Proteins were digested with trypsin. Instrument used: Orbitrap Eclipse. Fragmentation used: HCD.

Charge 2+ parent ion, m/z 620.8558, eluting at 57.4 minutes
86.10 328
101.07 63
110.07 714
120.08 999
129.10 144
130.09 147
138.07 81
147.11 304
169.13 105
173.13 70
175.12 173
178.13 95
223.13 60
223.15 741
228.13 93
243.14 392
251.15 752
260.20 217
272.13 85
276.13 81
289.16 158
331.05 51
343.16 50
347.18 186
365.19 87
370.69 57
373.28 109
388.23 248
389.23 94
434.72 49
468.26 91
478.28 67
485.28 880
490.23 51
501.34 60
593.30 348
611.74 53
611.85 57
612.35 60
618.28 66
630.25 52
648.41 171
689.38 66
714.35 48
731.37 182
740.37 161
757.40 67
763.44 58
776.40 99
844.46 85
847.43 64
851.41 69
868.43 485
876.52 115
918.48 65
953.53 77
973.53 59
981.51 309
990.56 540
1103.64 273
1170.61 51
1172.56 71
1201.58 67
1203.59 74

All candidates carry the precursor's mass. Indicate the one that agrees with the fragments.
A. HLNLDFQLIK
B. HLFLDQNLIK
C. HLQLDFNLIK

Answer: A

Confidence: 99%
Marked peaks:
- y1, 147.11
- y2, 260.20
- y3, 373.28
- y4, 501.34
- y5, 648.41
- y6, 763.44
- y7, 876.52
- y8, 990.56
- y9, 1103.64
- b2, 251.15
- b3, 365.19
- b4, 478.28
- b5, 593.30
- b6, 740.37
- b6^2+, 370.69
- b7, 868.43
- b7^2+, 434.72
- b8, 981.51
- y1-H2O, 129.10
- y1-NH3, 130.09
- y8-NH3, 973.53
- b3-H2O, 347.18
- b7-NH3, 851.41
- a2, 223.15
- a8, 953.53
- p-H2O^2+, 611.85
- p-NH3^2+, 612.35
- int LN, 228.13
- int FQ, 276.13
- int NLD, 343.16
- immonium L/I, 86.10
- immonium Q, 101.07
- immonium H, 110.07
- immonium F, 120.08